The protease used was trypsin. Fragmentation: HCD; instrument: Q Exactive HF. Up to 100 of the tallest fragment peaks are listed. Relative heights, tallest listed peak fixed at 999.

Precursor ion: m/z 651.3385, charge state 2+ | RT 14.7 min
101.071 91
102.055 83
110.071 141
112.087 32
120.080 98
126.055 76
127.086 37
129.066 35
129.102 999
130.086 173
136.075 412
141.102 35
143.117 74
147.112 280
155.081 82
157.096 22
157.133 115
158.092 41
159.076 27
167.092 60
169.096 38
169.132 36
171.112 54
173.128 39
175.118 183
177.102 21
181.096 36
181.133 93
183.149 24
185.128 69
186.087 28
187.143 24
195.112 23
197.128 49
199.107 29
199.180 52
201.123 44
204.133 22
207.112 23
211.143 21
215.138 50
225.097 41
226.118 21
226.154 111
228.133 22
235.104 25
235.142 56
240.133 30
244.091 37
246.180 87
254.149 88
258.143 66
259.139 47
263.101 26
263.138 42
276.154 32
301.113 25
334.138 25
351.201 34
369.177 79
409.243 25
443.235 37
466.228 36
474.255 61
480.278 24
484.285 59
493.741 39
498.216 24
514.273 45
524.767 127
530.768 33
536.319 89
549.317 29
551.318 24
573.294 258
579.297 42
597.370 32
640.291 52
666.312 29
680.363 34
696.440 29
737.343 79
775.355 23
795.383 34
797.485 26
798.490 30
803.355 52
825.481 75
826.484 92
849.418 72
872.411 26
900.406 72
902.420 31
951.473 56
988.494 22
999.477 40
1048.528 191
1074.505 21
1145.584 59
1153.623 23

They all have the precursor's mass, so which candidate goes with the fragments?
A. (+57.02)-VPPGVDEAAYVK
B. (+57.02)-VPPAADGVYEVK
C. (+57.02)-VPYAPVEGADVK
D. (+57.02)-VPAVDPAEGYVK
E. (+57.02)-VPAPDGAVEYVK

The answer is A. Ion matches (b and y): 15 for A, 10 for B, 9 for C, 9 for D and 9 for E.

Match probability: 0.90
Identified fragments: [(102.055, "E immonium"), (127.086, "internal-PG-CO"), (129.102, "a1"), (130.086, "y1-NH3"), (136.075, "Y immonium"), (147.112, "y1"), (155.081, "internal-PG"), (157.096, "b1"), (195.112, "internal-PP"), (207.112, "internal-AY-CO"), (226.154, "a2"), (235.104, "internal-AY"), (235.142, "internal-YV-CO"), (246.180, "y2"), (254.149, "b2"), (263.138, "internal-YV"), (351.201, "b3"), (369.177, "internal-PGVD"), (409.243, "y3"), (466.228, "internal-PPGVD"), (480.278, "y4"), (498.216, "internal-PGVDE"), (524.767, "y10++"), (551.318, "y5"), (573.294, "y11++"), (680.363, "y6"), (795.383, "y7"), (951.473, "y9"), (1048.528, "y10"), (1145.584, "y11")]